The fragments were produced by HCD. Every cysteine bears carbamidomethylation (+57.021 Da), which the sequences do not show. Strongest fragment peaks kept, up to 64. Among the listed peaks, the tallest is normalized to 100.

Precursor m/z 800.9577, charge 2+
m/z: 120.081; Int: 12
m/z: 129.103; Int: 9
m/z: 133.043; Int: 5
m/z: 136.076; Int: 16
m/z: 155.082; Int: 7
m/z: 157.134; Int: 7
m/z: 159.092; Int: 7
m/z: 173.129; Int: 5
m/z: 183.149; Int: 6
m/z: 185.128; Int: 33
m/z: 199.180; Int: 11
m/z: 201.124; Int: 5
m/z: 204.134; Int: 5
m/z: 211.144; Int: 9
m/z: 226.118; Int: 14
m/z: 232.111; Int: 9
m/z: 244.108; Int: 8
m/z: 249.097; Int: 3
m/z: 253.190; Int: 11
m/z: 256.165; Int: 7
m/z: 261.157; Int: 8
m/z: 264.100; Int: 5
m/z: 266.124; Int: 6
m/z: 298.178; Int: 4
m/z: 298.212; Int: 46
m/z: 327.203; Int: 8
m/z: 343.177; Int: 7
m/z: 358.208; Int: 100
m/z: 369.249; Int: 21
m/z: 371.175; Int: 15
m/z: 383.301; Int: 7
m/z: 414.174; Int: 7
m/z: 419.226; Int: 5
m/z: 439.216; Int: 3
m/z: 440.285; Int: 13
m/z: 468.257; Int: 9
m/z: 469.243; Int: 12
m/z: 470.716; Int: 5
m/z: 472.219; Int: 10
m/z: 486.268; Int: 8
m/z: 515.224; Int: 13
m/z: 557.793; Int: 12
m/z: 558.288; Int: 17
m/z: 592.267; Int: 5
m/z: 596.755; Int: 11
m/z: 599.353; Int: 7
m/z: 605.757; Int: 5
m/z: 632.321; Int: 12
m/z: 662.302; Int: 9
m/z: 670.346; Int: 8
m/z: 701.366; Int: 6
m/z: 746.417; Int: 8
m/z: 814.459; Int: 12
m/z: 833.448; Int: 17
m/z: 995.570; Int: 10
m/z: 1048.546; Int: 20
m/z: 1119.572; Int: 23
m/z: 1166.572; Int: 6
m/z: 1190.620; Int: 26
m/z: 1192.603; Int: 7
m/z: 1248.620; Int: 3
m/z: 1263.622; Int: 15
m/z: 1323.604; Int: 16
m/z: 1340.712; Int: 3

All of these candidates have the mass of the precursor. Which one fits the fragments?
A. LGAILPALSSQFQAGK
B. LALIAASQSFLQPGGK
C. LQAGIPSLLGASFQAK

Answer: B

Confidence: 99%
Fragment assignments: y2 = 204.13; y3 = 261.16; y4 = 358.21; y5 = 486.27; y6 = 599.35; y7 = 746.42; y8 = 833.45; y10 = 1048.55; y11 = 1119.57; y12 = 1190.62; b2 = 185.13; b3 = 298.21; y1-H2O = 129.10; y5-NH3 = 469.24; a2 = 157.13; int(PG) = 155.08; int(QP) = 226.12; int(IAA) = 256.17; int(ALIA) = 369.25; imm. F = 120.08